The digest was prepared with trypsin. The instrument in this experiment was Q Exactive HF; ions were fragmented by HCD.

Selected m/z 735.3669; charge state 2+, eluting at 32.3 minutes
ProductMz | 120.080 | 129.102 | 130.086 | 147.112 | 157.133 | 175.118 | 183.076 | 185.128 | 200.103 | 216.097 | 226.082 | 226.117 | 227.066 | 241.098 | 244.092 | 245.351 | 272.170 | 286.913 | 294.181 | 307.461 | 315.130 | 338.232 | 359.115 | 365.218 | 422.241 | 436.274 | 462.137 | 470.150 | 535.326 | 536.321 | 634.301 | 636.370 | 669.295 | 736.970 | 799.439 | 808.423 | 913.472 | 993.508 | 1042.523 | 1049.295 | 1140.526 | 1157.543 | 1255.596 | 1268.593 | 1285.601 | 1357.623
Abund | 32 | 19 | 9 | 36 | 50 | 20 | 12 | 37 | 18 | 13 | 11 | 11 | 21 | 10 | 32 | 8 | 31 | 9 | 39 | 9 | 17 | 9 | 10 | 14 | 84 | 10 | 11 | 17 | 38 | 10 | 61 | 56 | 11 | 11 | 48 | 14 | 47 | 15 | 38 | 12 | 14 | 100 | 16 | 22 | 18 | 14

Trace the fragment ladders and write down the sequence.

The precursor has m/z 735.3669 and charge 2+, which gives a neutral mass of 1468.719 Da.

Reading the y ions from the C-terminus, with water plus a proton (19.018) as the start:
y1 147.112: +128.094 = K
y2 294.181: +147.069 = F
y3 365.218: +71.037 = A
y4 422.241: +57.023 = G
y5 535.326: +113.085 = L/I
y6 636.370: +101.044 = T
y7 799.439: +163.069 = Y
y8 913.472: +114.033 = N
y9 1042.523: +129.051 = E
y10 1157.543: +115.020 = D
y11 1285.601: +128.058 = Q
Whole peptide (MH+) minus the last y ion: 184.13 = a gap that fits A + L/I (order open)

That gives [184.13 Da]QDENYTLGAFK; these steps do not settle the rest. Leu and Ile weigh the same, so both are written L.

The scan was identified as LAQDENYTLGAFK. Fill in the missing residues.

LA accounts for the 184.13 gap (calc. 184.121).
Its calculated mass is 1468.720 Da, and the precursor gives 1468.719.

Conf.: almost certain
Peak assignments: imm(F) 120.08 | y1-18 129.10 | y1-17 130.09 | y1 147.11 | a2 157.13 | b2 185.13 | internal AQ 200.10 | internal QD-28 216.10 | internal QD 244.09 | y2 294.18 | internal AQD 315.13 | y3 365.22 | y4 422.24 | y5 535.33 | y11-18^2 634.30 | y6 636.37 | y7 799.44 | y8 913.47 | y9 1042.52 | y10-17 1140.53 | y10 1157.54 | y11-17 1268.59 | y11 1285.60